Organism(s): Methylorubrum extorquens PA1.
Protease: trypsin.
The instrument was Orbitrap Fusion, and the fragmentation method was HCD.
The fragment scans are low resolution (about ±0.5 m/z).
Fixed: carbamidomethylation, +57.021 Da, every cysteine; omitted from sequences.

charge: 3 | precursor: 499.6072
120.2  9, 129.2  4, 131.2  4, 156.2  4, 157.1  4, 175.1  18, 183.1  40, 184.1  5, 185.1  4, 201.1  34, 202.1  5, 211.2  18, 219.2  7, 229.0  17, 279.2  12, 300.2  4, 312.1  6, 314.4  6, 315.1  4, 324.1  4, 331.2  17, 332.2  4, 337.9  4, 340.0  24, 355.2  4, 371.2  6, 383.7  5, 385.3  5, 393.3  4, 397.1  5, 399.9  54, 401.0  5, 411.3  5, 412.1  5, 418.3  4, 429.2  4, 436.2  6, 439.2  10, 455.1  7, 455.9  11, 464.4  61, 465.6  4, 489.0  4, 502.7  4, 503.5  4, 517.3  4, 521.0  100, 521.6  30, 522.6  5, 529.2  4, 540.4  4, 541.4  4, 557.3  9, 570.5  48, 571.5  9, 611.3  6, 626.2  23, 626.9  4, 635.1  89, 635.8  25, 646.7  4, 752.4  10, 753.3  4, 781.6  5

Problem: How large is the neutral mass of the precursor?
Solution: M = (m/z − 1.00728) × 3 = 1495.800 Da.

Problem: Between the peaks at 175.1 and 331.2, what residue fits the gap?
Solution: Observed 156.1, residue mass 156.1, matched to arginine (R).

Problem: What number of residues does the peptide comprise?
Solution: The peptide has 13 residues.

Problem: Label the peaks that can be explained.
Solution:
m/z 175.1: y1 +R
m/z 331.2: y2 +R
m/z 557.3: y4 +PE
m/z 279.2: y4++
m/z 371.2: y6++ +IA
m/z 399.9: y7++ +G
m/z 464.4: y8++ +E
m/z 521.0: y9++ +L
m/z 570.5: y10++ +V
m/z 635.1: y11++ +E
m/z 229.0: b2 +EV
m/z 211.2: b2-H2O
m/z 340.0: b3-H2O
m/z 439.2: b4-H2O
m/z 201.1: a2
m/z 626.2: y11-H2O++ or y11-NH3++

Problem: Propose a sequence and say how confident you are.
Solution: EVEVLEGIAPERR [99%]

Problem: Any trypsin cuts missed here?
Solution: missed=1; after R12.

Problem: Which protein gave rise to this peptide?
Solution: Fe-S cluster assembly protein SufB (sufB, A0AAX3WCG5), residues 120 to 132; it is shared, with other genes numbering 1.

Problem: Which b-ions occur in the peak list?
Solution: b2.

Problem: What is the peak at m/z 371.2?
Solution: Identity of m/z 371.2: y6++ - the last 6 residues (IAPERR), charge 2+.